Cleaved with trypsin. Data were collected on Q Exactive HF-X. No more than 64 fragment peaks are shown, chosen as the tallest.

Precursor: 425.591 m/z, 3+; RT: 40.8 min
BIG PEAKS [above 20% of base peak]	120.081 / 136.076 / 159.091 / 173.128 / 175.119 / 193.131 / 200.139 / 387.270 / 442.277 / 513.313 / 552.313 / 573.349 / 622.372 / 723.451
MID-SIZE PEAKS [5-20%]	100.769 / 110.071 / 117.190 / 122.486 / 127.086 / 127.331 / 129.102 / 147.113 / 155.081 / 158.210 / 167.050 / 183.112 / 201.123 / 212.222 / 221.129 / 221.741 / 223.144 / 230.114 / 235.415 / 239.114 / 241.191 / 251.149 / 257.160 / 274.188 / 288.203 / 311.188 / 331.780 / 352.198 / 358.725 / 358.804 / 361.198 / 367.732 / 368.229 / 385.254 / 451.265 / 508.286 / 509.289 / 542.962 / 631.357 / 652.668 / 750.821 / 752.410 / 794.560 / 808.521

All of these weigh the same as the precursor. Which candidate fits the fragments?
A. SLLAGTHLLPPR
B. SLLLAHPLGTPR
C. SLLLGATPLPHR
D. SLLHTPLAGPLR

D

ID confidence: 0.99
Matched peaks: 513.313 y5; 442.277 y4; 173.128 a2; 175.119 y1; 723.451 y7; 193.131 y3 2+; 552.313 b5; 110.071 imm(H); 385.254 y3; 201.123 b2; 288.203 y2; 352.198 int. LHT; 183.112 b2-H2O; 257.160 y5 2+; 368.229 y3-NH3; 631.357 b6-H2O; 451.265 b4